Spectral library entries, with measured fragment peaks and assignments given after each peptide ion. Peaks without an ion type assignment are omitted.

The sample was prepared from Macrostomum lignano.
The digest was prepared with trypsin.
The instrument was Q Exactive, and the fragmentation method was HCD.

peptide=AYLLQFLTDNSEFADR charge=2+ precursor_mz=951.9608
picco 101.072: 94 imm Q
picco 102.055: 42 imm E
picco 120.081: 234 imm F
picco 136.076: 372 imm Y
picco 158.092: 36 y1-NH3
picco 175.119: 458 y1
picco 187.071: 38 internal AD
picco 197.129: 51 internal LT-H2O
picco 199.181: 134 internal LL-CO
picco 207.113: 496 a2
picco 215.140: 51 internal LT
picco 227.176: 124 internal LL
picco 233.165: 50 internal FL-CO
picco 235.108: 999 b2
picco 242.150: 207 internal LQ
picco 248.139: 50 internal QF-CO
picco 249.159: 42 internal YL-CO
picco 261.159: 31 internal FL
picco 273.119: 35 y2-NH3
picco 276.135: 49 internal QF
picco 277.155: 71 internal YL
picco 290.146: 65 y2
picco 348.192: 657 b3
picco 355.234: 112 internal LLQ
picco 361.183: 72 y3
picco 389.219: 98 internal LQF
picco 433.280: 37 a4
picco 461.276: 91 b4
picco 508.252: 157 y4
picco 724.326: 55 y6
picco 736.401: 34 b6
picco 838.370: 253 y7
picco 1054.444: 318 y9
picco 1167.529: 296 y10
picco 1297.575: 37 y11-NH3
picco 1314.598: 289 y11
picco 1425.631: 71 y12-NH3
picco 1442.649: 79 y12
picco 1555.731: 39 y13
Conf.: 0.99

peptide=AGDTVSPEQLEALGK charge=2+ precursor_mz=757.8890
picco 101.072: 289 a2
picco 129.066: 348 b2
picco 129.103: 761 y1-H2O
picco 187.108: 286 y2-NH3
picco 204.135: 450 y2
picco 244.093: 560 b3
picco 256.093: 395 internal GDT-H2O
picco 274.104: 613 internal GDT
picco 300.192: 321 y3-NH3
picco 327.130: 999 b4-H2O
picco 345.141: 647 b4
picco 355.162: 854 internal PEQ
picco 373.172: 328 internal GDTV
picco 388.256: 433 y4
picco 426.199: 372 b5-H2O
picco 468.247: 235 internal PEQL
picco 668.327: 321 internal PEQLEA
picco 741.415: 251 y7-NH3
picco 984.538: 838 y9
picco 1071.570: 934 y10
Conf.: 0.99

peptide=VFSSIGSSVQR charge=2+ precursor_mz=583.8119
picco 101.071: 113 imm Q
picco 120.081: 999 imm F
picco 158.092: 88 y1-NH3
picco 175.119: 366 y1
picco 219.150: 673 a2
picco 247.144: 145 b2
picco 334.178: 58 b3
picco 489.280: 54 y4
picco 576.311: 51 y5
picco 633.333: 427 y6
picco 746.416: 95 y7
picco 833.443: 128 y8
picco 920.482: 373 y9
Conf.: 0.99

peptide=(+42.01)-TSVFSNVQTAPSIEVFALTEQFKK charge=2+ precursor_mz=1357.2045
picco 101.071: 52 imm Q
picco 120.081: 119 imm F
picco 129.103: 118 y1-H2O
picco 186.124: 42 internal NV-CO
picco 202.082: 54 internal SN
picco 212.104: 57 internal QT-H2O
picco 213.087: 159 b2-H2O
picco 214.119: 38 internal NV
picco 228.135: 35 internal VQ
picco 230.113: 48 internal QT
picco 231.098: 46 b2
picco 235.108: 47 internal FS
picco 275.208: 57 y2
picco 276.171: 41 internal FK
picco 283.140: 34 internal SNV-H2O
picco 301.151: 75 internal SNV
picco 302.171: 134 a3
picco 312.155: 556 b3-H2O
picco 330.166: 999 b3
picco 331.142: 47 internal FSN-H2O
picco 349.151: 89 internal FSN
picco 359.157: 30 internal TEQ
picco 422.276: 52 y3
picco 427.220: 74 internal PSIE
picco 429.211: 34 internal SNVQ
picco 448.219: 123 internal VFSN
picco 477.235: 684 b4
picco 526.289: 41 internal PSIEV
picco 546.257: 112 b5-H2O
picco 550.336: 57 y4
picco 564.267: 134 b5
picco 660.299: 116 b6-H2O
picco 678.310: 35 b6
picco 679.376: 50 y5
picco 759.369: 50 b7-H2O
picco 760.359: 34 b7-NH3
picco 777.379: 440 b7
picco 780.428: 113 y6
picco 818.951: 31 y14²⁺
picco 893.513: 72 y7
picco 964.547: 91 y8
picco 988.477: 34 b9-H2O
picco 1111.618: 78 y9
picco 1210.686: 63 y10
picco 1339.732: 42 y11
picco 1636.896: 204 y14
picco 1707.925: 43 y15
picco 1808.990: 41 y16
Conf.: 0.99

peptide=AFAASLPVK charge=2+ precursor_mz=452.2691
picco 115.087: 40 internal AA-CO
picco 120.081: 999 imm F
picco 129.103: 107 y1-H2O
picco 130.087: 71 y1-NH3
picco 143.081: 32 internal AA
picco 147.113: 114 y1
picco 169.134: 82 internal PV-CO
picco 173.129: 22 internal SL-CO
picco 183.113: 12 internal SL-H2O
picco 191.118: 529 a2
picco 197.129: 74 internal PV
picco 201.124: 21 internal SL
picco 212.103: 33 internal AAS-H2O
picco 219.113: 136 b2
picco 230.113: 34 internal AAS
picco 246.181: 25 y2
picco 290.150: 24 b3
picco 325.223: 23 y3-H2O
picco 343.234: 301 y3
picco 456.317: 25 y4
picco 543.350: 35 y5
picco 614.387: 44 y6
picco 685.424: 96 y7
Conf.: 0.99